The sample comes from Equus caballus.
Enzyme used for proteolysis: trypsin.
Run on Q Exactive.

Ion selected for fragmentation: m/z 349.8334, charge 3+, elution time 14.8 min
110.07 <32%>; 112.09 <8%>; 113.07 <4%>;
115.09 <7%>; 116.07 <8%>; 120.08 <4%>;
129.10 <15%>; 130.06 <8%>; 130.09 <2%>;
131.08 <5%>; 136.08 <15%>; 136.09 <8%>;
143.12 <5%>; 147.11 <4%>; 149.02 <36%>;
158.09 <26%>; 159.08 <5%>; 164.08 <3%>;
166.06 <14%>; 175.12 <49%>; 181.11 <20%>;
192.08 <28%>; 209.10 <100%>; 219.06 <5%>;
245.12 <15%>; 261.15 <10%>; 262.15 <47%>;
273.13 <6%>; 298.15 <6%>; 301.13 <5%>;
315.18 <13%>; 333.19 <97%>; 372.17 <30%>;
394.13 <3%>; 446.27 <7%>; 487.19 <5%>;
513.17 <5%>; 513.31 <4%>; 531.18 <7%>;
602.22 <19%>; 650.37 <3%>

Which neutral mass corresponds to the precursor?
The neutral mass is 1046.478 Da, from (m/z − 1.00728) × 3.

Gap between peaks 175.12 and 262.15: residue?
Spacing 87.03 -> serine (S), residue mass 87.03.

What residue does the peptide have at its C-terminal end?
R = arginine.

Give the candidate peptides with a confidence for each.
AHYDDIASR - 99%

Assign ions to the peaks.
y1 at 175.12 | y2 at 262.15 | y3 at 333.19 | y4 at 446.27 | b2 at 209.10 | b3 at 372.17 | b4 at 487.19 | b5 at 602.22 | y1-NH3 at 158.09 | y2-NH3 at 245.12 | y3-H2O at 315.18 | a2 at 181.11 | internal-AS-CO at 131.08 | internal-AS at 159.08 | internal-HY-CO at 273.13 | internal-HY at 301.13 | internal-YDD at 394.13 | internal-HYDD at 531.18 | imm H at 110.07 | imm R-NH3 at 112.09 | imm Y at 136.08

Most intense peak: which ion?
The signal at m/z 209.10 corresponds to b2, namely the first 2 residues (AH), charge 1+.